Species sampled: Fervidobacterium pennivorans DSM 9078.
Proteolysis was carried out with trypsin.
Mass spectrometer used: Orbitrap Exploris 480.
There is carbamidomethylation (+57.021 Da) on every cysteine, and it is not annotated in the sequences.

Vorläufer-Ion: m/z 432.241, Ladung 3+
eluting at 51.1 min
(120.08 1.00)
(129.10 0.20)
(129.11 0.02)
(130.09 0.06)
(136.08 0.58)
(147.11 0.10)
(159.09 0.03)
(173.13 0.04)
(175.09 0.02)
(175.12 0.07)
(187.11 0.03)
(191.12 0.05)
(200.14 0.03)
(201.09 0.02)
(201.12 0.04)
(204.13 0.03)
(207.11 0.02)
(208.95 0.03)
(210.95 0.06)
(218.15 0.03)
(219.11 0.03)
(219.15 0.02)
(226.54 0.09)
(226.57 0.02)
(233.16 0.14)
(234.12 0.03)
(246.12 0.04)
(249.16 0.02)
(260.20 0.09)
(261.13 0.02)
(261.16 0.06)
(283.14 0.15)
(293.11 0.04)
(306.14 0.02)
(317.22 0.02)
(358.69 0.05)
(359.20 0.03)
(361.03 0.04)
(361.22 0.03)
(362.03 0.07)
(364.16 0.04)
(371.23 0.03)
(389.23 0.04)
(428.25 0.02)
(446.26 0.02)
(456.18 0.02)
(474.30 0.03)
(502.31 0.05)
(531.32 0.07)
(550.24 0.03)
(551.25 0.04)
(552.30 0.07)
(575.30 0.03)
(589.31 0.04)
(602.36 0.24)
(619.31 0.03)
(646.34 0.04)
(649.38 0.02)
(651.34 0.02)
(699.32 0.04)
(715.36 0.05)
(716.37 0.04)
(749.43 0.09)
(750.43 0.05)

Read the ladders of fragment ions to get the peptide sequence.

The precursor, m/z 432.241 with charge state 3+, has neutral mass 1293.701 Da.

y series, read from the C-terminus, starting from water plus a proton (19.018):
y1 147.11: +128.09 = K
y2 218.15: +71.04 = A
y3 317.22: +99.07 = V
y4 446.26: +129.04 = E
y5 575.30: +129.04 = E
y6 646.34: +71.04 = A
The whole peptide (MH+) lies 648.37 above the last y ion, matching residues left unassigned

b ladder as read from the N-terminus, with a proton (1.007) as the base:
b 502.31: +501.30 = residues left unassigned
b 649.38: +147.07 = F

From these steps alone: (501.30 Da)FAEEVAK.

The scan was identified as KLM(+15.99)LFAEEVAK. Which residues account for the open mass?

Gap 501.30 -> KLM(+15.99)L (501.298)
Calculated mass 1293.700 Da; observed 1293.701 Da.

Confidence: secure
Annotation: 120.08 imm F; 129.10 y_1-H2O; 130.09 y_1-NH3; 147.11 y_1; 200.14 y_2-H2O; 201.12 y_2-NH3; 218.15 y_2; 317.22 y_3; 361.22 a_3; 428.25 y_4-H2O; 446.26 y_4; 502.31 b_4; 575.30 y_5; 646.34 y_6; 649.38 b_5